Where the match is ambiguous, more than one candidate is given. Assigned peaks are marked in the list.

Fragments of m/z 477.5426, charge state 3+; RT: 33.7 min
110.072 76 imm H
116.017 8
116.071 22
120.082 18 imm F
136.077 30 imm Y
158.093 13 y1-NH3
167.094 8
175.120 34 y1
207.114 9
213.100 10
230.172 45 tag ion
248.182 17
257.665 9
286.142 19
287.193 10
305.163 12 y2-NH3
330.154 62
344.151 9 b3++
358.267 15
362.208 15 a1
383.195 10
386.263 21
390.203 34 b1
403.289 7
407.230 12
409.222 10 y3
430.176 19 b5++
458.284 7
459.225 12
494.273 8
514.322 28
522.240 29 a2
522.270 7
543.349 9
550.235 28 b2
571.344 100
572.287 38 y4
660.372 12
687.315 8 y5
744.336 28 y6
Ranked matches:
* [TMT6plex]-C[Carbamidomethyl]C[Carbamidomethyl]HGDYSFR	almost certain, 99%
Modified residues: a TMT 6/10/11-plex tag on the N-terminus, carbamidomethylation on C1 and carbamidomethylation on C2; Molecular formula: C57[13C]4H88N17[15N]O18S2; Calculated monoisotopic mass: 1429.6070 Da; Error: -0.7 ppm; Backbone bonds with an ion: 7 of 8; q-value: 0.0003; Order taken from the database: S7-F8

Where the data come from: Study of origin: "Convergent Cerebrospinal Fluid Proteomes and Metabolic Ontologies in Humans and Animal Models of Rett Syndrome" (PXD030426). The study covers Homo sapiens and Rattus norvegicus. Digest: trypsin. MS instrument: Orbitrap Fusion Lumos | fragmentation: HCD.